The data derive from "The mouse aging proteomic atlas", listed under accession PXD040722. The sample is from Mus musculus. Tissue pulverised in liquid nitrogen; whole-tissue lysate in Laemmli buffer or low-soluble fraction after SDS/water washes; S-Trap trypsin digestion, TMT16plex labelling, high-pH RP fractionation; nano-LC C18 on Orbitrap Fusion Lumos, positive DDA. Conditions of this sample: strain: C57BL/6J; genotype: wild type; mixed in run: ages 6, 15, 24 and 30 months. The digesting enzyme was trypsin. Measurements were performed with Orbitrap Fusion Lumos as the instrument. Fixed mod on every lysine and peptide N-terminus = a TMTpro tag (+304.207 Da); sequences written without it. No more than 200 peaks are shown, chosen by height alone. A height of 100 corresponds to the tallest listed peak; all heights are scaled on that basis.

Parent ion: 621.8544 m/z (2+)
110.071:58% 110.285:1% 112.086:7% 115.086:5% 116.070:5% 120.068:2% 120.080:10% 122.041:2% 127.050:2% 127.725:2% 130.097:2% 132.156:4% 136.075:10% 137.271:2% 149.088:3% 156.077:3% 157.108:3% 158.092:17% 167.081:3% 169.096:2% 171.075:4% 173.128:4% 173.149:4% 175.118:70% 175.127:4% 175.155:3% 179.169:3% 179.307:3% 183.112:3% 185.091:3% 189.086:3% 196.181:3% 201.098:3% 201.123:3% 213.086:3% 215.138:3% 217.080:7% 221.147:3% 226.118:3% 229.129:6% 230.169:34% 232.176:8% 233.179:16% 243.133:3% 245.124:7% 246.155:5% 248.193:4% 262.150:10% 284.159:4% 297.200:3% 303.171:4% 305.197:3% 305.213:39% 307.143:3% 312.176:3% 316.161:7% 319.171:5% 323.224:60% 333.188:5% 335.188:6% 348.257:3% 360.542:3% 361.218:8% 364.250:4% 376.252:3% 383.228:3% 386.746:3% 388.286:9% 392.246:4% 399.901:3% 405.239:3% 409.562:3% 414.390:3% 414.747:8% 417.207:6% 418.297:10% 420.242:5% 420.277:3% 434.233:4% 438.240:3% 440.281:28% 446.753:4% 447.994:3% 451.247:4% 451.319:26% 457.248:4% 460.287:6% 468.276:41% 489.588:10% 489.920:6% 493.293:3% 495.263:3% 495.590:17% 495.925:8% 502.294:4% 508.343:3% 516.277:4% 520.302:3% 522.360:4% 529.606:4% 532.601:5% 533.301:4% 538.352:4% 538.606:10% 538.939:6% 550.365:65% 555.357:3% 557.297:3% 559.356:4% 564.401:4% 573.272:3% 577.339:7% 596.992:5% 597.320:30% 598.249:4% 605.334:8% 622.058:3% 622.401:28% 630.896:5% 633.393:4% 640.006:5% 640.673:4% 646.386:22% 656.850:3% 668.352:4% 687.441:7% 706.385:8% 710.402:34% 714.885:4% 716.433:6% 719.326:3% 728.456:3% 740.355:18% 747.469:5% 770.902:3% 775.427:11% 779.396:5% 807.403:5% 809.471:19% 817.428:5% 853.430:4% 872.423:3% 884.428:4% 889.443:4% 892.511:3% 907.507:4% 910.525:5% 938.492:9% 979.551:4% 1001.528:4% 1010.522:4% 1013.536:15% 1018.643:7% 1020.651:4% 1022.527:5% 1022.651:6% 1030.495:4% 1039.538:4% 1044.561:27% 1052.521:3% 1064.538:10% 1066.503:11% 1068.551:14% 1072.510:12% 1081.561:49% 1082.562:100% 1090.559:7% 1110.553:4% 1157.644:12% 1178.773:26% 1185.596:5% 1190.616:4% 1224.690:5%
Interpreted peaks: y1 +R 175.118; y2 +A 246.155; y3 +S 333.188; y4 +T 434.233; y5 +V 533.301; y6 +L 646.386; y7 +E 775.427; b1 +Y 468.276; b2 +E 597.320; b3 +L 710.402; b4 +V 809.471; b5 +T 910.525; y1-H2O 157.108; y1-NH3 158.092; y2-NH3 229.129; y3-NH3 316.161; y4-NH3 417.207; y5-NH3 516.277; b5-H2O 892.511; a1 440.281; imm R-NH3 112.086; imm Y 136.075; intact tag 305.213
Candidate: YELVTSAR (99%)
Modifications: only the fixed ones; Formula: C49[13C]7H92N12[15N]2O17; Precursor error: +0.2 ppm; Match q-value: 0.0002; Protein match: Cytochrome P450 20A1 (Cyp20a1, Q8BKE6); Organism: Mus musculus; Residues whose order the peaks leave open: none